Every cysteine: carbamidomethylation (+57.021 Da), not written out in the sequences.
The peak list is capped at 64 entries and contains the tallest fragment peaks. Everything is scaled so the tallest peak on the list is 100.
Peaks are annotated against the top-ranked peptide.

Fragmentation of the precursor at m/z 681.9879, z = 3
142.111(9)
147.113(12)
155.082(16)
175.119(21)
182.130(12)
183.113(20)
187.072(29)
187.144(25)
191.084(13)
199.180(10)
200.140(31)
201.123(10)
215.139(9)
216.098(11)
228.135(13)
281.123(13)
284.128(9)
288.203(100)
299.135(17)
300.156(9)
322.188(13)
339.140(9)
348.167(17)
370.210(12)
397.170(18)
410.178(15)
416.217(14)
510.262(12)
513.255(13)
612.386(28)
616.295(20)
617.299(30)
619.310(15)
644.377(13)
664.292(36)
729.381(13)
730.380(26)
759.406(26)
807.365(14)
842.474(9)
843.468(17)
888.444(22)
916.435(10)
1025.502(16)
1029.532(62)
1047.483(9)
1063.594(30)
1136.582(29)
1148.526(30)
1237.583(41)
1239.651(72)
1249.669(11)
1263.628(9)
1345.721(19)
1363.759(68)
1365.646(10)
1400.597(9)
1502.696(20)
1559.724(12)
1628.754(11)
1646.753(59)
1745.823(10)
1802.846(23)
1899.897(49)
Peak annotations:
y1 +R: 175.119
y2 +L: 288.203
y5 +IQD: 644.377
y6 +D: 759.406
y7 +E: 888.444
y8 +H: 1025.502
y8++: 513.255
y10 +PD: 1237.583
y12 +GA: 1365.646
y13 +H: 1502.696
y14 +G: 1559.724
y15 +S: 1646.753
y16 +V: 1745.823
y17 +G: 1802.846
y18 +P: 1899.897
b4: 299.135
b15: 1400.597
y15-H2O: 1628.754
b4-H2O: 281.123
internal SGHG: 339.140
Candidate peptides:
1. SGPGVSGHGAPDHEDIQDLR 99%
PTMs: none
Molecular formula: C84H130N28O32
Theoretical neutral mass: 2042.9406 Da
Error: +0.6 ppm
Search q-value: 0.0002
Protein match: Adenylyl-sulfate kinase (sat/cysC, A0ABY3YXN9)
Location: 2-21
Organism: Streptomyces rimosus
Observed mass: 2042.942 Da
Order not fixed by the main ion series: S1-G2, G9-A10, P11-D12, I16-D18

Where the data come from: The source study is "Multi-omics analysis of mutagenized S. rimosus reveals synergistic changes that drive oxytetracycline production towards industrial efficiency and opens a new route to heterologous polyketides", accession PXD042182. Sampled organism(s): Streptomyces rimosus subsp. rimosus. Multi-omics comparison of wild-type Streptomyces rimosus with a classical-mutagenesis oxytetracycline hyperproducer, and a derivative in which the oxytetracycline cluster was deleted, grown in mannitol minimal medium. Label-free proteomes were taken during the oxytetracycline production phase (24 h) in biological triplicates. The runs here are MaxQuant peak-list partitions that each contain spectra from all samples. The sample: material: cells. The peptides result from digestion with trypsin. Which instrument? Q Exactive HF. Processing: isotope clusters collapsed and converted to charge 1; other peaks left as measured.